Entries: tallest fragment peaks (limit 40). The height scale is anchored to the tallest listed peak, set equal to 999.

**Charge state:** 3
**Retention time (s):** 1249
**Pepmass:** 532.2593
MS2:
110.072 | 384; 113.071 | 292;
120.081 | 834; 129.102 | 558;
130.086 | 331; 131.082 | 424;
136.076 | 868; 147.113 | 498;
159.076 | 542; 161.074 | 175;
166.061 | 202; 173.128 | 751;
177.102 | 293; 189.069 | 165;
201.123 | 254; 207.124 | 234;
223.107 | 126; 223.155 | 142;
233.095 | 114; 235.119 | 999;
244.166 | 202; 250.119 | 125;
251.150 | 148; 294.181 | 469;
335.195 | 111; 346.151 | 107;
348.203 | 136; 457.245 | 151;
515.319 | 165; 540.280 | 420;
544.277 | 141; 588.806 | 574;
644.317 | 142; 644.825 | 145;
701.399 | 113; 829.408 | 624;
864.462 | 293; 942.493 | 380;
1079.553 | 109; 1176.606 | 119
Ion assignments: imm(H) (110.072), imm(F) (120.081), y1-H2O+ (129.102), y1-NH3+ (130.086), a2+ (131.082), imm(Y) (136.076), y1+ (147.113), b2+ (159.076), int. GM-CO (161.074), int. GM (189.069), int. PH-CO (207.124), int. HI-CO (223.155), int. PH (235.119), int. HI (251.150), y2+ (294.181), int. PHI (348.203), y3+ (457.245), y9++ (540.280), y4+ (544.277), y10++ (588.806), y11-H2O++ (644.317), y11-H2O++ isotope (644.825), y7+ (829.408), y8+ (942.493), y9+ (1079.553), y10+ (1176.606)
Assignment: TGMEPHIGEVSYFK
Chance of being right: 99%
Modifications: none
Precursor error: +4.0 ppm
Bonds covered: 9 of 13
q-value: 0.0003
Observed mass: 1593.756 Da
Residues the ladder does not order: T1-G2, M3-E4, G8-V10

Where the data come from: Peptides were produced with trypsin as the protease. Peptides were fragmented with HCD and the spectra were recorded on Q Exactive.